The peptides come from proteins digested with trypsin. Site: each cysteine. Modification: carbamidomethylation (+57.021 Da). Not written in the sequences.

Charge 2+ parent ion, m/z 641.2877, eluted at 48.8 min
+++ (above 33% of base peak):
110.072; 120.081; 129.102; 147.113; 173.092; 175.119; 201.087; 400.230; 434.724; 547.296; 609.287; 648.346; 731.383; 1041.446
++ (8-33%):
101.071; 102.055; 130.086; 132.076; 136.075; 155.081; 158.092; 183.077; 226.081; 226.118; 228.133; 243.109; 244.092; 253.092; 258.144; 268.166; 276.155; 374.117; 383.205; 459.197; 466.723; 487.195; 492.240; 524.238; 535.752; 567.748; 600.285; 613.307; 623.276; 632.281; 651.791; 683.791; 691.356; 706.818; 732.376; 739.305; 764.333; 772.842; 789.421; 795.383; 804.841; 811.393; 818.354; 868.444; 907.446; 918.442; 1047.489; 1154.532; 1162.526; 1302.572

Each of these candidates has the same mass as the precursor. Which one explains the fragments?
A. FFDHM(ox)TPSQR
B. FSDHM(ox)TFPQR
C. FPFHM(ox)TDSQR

B fits best. b and y ions matched in the spectrum: 2 for A, 9 for B and 2 for C.

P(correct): 99%
Fragment annotation:
m/z 101.071: Q immonium
m/z 110.072: H immonium
m/z 120.081: F immonium
m/z 158.092: y1-NH3
m/z 175.119: y1
m/z 383.205: y3-NH3
m/z 400.230: y3
m/z 434.724: y7-CH4SO^2+
m/z 459.197: a4
m/z 466.723: y7^2+
m/z 487.195: b4
m/z 492.240: y8-CH4SO^2+
m/z 524.238: y8^2+
m/z 535.752: y9-CH4SO^2+
m/z 547.296: y4
m/z 567.748: y9^2+
m/z 609.287: p-CH4SO^2+
m/z 632.281: p-H2O^2+
m/z 648.346: y5
m/z 731.383: y6-CH4SO
m/z 795.383: y6
m/z 868.444: y7-CH4SO